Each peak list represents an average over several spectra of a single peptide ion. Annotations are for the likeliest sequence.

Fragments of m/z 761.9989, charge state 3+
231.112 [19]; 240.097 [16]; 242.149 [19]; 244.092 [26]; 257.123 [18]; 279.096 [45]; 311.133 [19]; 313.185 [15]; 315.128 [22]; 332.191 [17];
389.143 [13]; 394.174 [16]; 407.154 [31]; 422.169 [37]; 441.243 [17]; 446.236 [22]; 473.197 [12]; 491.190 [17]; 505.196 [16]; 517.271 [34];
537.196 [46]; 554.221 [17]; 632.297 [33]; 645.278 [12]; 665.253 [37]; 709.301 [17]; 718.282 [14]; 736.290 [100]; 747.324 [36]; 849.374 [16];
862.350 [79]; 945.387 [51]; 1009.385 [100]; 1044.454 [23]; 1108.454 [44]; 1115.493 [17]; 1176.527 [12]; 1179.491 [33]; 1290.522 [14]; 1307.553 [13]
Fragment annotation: 332.191 y3 +NAK, 446.236 y4 +N, 517.271 y5 +A, 632.297 y6 +D, 747.324 y7 +D, 862.350 y8 +D, 1009.385 y9 +M(ox), 505.196 y9++, 1108.454 y10 +V, 1179.491 y11 +A, 1307.553 y12 +Q, 422.169 b3 +Q(pyro)FY, 537.196 b4 +D, 665.253 b5 +Q, 736.290 b6 +A, 849.374 b7 +L, 1176.527 b10 +QQA, 945.387 y9-CH4SO, 473.197 y9-CH4SO++, 1044.454 y10-CH4SO, 1115.493 y11-CH4SO, 1290.522 y12-NH3, 645.278 y12-H2O++, 709.301 y13-H2O++, 231.112 a2, 394.174 a3, 242.149 internal LQ, 244.092 internal DQ, 257.123 internal QQ, 279.096 internal YD, 311.133 internal FY, 313.185 internal QAL, 315.128 internal DQA, 407.154 internal YDQ, 441.243 internal QALQ, 554.221 internal FYDQ
First choice: Q(pyro)FYDQALQQAVM(ox)DDDANNAK
Confidence: very high, 99%
Modified residues: cyclisation to pyroglutamate on Q1 and oxidation on M12; Intensity explained: 95%; Cleavages seen: 15 of 19; Organism: Mus musculus; Stretches of unproven order: Q1-Y3, N18-K20

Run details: Sample origin: Mus musculus. Peptide fragmentation: HCD.